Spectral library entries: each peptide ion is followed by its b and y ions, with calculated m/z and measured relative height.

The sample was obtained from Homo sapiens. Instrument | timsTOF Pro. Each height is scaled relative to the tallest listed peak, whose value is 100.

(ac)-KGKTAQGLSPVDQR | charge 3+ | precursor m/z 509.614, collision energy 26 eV
303.178 67 y2
307.666 43 y5^2+
351.182 42 y6^2+
356.229 14 b3
357.201 49 b7^2+
418.204 35 y3
457.259 42 b9^2+
457.277 32 b4
517.273 34 y4
528.314 42 b5
555.319 21 b11^2+
614.326 100 y5
656.373 32 b6
701.358 87 y6
713.394 50 b7
814.442 21 y7
826.478 23 b8
871.463 30 y8
913.510 31 b9

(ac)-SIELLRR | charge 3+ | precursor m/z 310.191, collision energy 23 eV
243.134 40 b2
279.198 54 y4^2+
331.220 68 y2
343.719 100 y5^2+
400.261 17 y6^2+
444.304 40 y3
557.388 28 y4
686.431 31 y5

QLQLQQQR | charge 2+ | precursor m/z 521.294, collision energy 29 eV
370.208 36 b3
431.236 34 y3
559.295 78 y4
672.379 100 y5
800.437 46 y6
913.521 19 y7

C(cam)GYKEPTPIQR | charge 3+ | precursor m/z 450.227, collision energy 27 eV
303.178 58 y2
381.123 48 b3
416.262 70 y3
418.684 17 b7^2+
509.218 53 b4
513.314 100 y4
566.311 31 y9^2+
638.260 54 b5
836.361 51 b7
840.457 35 y7

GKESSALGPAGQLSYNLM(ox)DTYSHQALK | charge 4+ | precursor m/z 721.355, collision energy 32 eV
365.690 63 b8^2+
449.735 74 b10^2+
459.293 76 y4
489.230 65 b5
560.267 44 b6
596.352 52 y5
661.824 84 y11^2+
673.352 93 b7
730.373 100 b8
843.893 94 y14^2+
898.463 24 b10
900.435 50 y15^2+
1062.521 12 y9
1077.020 54 y19^2+
1196.627 48 b13
1209.557 32 y10

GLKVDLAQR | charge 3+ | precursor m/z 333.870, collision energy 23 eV
303.178 64 y2
374.215 99 y3
398.276 76 b4
487.299 100 y4
513.303 59 b5
602.326 62 y5

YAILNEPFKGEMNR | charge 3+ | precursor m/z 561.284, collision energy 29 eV
235.108 49 b2
289.162 51 y2
348.192 40 b3
420.202 62 y3
441.219 44 y7^2+
489.745 85 y8^2+
549.245 77 y4
554.266 39 y9^2+
606.266 88 y5
611.288 61 y10^2+
667.830 46 y11^2+
704.361 39 b6
724.372 100 y12^2+
734.361 69 y6
759.890 56 y13^2+
801.414 39 b7
881.430 14 y7
978.483 66 y8
1107.525 33 y9
1221.568 39 y10
1334.652 30 y11

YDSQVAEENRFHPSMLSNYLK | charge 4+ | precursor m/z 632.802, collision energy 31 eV
260.197 100 y2
269.155 51 y4^2+
366.130 28 b3
423.260 27 y3
494.188 73 b4
526.776 98 y9^2+
537.303 56 y4
593.257 62 b5
595.305 30 y10^2+
624.335 42 y5
670.299 46 b11^2+
737.419 49 y6
738.829 43 b12^2+
793.336 64 b7
803.912 74 y13^2+
830.871 48 b14^2+
868.433 44 y14^2+
868.460 20 y7
932.954 61 y15^2+
955.492 32 y8
968.473 61 y16^2+
996.449 28 b17^2+
1018.007 47 y17^2+
1052.544 43 y9

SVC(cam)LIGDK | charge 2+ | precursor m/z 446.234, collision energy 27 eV
319.161 100 y3
432.245 42 y4
545.329 35 y5
705.360 40 y6
804.428 19 y7

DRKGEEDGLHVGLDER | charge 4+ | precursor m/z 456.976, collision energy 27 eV
304.162 100 y2
400.230 58 b3
413.214 91 y7^2+
419.188 61 y3
444.196 85 b8^2+
457.252 64 b4
469.756 52 y8^2+
500.738 94 b9^2+
532.273 18 y4
555.781 75 y10^2+
569.268 71 b10^2+
586.294 69 b5
589.294 68 y5
620.302 50 y11^2+
688.362 69 y6
715.337 58 b6
825.421 48 y7
830.364 15 b7
855.432 44 y15^2+
887.385 18 b8
1000.469 24 b9

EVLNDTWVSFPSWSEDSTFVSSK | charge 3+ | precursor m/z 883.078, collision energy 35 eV
234.145 33 y2
321.177 30 y3
420.245 25 y4
456.245 18 b4
543.751 8 y10^2+
567.314 17 y5
636.791 4 y11^2+
668.361 24 y6
672.320 34 b6
680.307 20 y12^2+
728.833 100 y13^2+
755.393 4 y7
802.367 35 y14^2+
845.883 32 y15^2+
858.399 44 b7
870.420 77 y8
895.418 26 y16^2+
957.468 21 b8
999.463 35 y9
1044.500 21 b9
1086.495 30 y10
1191.568 26 b10
1272.574 17 y11
1375.653 33 b12